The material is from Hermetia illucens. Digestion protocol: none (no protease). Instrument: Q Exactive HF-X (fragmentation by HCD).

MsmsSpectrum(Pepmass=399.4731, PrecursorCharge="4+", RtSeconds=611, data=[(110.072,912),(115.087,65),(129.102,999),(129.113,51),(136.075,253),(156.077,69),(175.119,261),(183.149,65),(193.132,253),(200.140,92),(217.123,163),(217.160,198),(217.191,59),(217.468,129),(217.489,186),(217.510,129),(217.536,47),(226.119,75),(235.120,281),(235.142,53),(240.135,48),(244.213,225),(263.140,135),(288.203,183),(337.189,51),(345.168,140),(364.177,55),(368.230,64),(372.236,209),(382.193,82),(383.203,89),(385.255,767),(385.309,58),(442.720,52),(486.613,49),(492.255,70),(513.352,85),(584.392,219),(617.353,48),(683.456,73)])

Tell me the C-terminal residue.
Arginine, written R.

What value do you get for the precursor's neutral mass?
Applying (m/z − 1.00728) × 4 yields 1593.863 Da.

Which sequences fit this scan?
HPQKEEYVAKPLR (99%)

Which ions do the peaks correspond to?
  110.07 imm H
  129.11 imm R
  136.08 imm Y
  175.12 y1
  193.13 y3++
  200.14 int AK
  226.12 int PQ
  235.12 b2
  235.14 int YV-CO
  263.14 int YV
  288.20 y2
  345.17 b3-H2O
  368.23 y3-NH3
  385.26 y3
  486.61 y12+++
  513.35 y4
  584.39 y5
  683.46 y6

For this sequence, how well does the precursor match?
A theoretical m/z of 399.4730 puts the error at +0.4 ppm.

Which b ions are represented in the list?
b2.

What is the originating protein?
Pupal cuticle protein Edg-78E (HERILL_LOCUS13156, A0A7R8V1D0), residues 118 to 130.

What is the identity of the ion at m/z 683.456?
m/z 683.456 is due to y6, that is, the last 6 residues (VAKPLR), charge 1+.